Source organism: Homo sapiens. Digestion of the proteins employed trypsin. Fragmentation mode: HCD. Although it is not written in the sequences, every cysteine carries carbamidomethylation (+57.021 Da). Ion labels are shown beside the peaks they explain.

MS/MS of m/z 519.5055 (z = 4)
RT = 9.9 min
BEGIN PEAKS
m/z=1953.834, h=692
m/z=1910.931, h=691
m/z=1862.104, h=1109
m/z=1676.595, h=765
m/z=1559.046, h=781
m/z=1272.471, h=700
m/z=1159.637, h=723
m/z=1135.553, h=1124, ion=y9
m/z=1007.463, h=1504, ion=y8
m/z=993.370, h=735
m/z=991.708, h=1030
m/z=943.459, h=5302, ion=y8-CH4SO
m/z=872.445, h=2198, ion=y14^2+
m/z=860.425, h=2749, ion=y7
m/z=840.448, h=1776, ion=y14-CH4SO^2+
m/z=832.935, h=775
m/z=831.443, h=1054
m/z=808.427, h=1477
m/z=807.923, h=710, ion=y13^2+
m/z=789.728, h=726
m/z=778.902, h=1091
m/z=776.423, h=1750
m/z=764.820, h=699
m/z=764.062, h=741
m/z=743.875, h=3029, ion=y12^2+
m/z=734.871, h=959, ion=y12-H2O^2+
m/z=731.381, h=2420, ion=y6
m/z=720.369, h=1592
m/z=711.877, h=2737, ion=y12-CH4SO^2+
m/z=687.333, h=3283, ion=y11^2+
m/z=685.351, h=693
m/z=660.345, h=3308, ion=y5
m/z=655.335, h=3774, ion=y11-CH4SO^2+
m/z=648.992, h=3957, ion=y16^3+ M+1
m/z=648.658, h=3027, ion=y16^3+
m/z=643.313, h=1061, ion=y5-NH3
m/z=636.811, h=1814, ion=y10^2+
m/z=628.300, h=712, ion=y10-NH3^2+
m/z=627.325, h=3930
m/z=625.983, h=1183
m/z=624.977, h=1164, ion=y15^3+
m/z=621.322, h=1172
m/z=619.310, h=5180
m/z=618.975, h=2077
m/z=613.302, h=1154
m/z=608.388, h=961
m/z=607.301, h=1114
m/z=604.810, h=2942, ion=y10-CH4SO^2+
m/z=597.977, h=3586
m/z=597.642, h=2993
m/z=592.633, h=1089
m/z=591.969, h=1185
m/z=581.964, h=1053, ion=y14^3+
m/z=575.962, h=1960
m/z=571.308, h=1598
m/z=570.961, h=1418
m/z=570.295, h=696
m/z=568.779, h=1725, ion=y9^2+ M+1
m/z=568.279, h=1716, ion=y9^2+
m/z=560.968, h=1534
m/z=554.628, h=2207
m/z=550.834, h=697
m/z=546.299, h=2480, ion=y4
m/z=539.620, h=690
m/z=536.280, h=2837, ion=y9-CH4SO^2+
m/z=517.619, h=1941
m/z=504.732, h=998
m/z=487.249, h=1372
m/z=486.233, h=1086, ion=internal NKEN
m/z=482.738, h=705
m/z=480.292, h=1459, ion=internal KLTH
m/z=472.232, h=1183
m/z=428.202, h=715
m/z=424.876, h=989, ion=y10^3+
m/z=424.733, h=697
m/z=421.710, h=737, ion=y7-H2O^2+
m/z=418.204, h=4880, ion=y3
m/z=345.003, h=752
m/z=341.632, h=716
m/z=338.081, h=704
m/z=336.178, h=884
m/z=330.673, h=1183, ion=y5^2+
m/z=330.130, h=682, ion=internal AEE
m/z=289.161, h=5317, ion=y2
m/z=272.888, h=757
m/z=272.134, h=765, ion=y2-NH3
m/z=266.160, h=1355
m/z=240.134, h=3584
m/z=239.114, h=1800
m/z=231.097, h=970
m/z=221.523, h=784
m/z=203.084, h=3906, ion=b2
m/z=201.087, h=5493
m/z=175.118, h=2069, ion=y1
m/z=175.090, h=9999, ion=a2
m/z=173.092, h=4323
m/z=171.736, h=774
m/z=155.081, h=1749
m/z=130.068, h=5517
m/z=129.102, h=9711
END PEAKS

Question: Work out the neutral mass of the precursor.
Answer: 2073.993 Da, i.e. (m/z − 1.00728) × 4.

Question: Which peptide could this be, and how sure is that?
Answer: MAEEKLTHKM[Oxidation]EANKENR (confidence 99%)